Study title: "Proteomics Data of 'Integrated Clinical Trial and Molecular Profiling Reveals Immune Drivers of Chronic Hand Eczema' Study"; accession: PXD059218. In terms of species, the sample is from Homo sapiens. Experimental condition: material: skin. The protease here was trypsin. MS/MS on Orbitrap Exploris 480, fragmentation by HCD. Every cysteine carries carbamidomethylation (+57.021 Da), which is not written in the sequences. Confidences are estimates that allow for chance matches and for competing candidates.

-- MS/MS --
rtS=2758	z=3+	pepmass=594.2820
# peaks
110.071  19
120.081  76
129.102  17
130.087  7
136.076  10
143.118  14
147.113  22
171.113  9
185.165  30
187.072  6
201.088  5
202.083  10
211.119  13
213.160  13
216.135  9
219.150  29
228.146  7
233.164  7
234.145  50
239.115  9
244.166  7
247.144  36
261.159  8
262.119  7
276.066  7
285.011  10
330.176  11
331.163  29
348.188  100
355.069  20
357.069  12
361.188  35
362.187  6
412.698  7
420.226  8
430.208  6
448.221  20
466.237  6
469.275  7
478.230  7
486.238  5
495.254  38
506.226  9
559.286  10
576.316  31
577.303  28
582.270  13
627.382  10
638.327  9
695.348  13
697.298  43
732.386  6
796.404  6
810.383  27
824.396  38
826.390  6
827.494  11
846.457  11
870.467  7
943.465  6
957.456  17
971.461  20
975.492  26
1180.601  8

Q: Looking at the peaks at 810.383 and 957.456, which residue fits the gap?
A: The peaks are 147.073 apart, matching phenylalanine (F) with residue mass 147.068.

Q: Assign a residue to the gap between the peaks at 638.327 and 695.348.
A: Measured gap 57.021 versus residue mass 57.021: a match to glycine (G).

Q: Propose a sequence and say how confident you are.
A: ARPPSEGEFIDCFQK (99%)

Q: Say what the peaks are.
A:
mz,ion
120.081,imm(F)
129.102,y1-H2O
130.087,y1-NH3
147.113,y1
211.119,b2-NH3
228.146,b2
412.698,b8²⁺
486.238,b9²⁺
582.270,y4
638.327,b6
695.348,b7
697.298,y5
810.383,y6
824.396,b8
943.465,a9
957.456,y7
971.461,b9

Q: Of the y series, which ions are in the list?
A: y1, y4, y5, y6 and y7.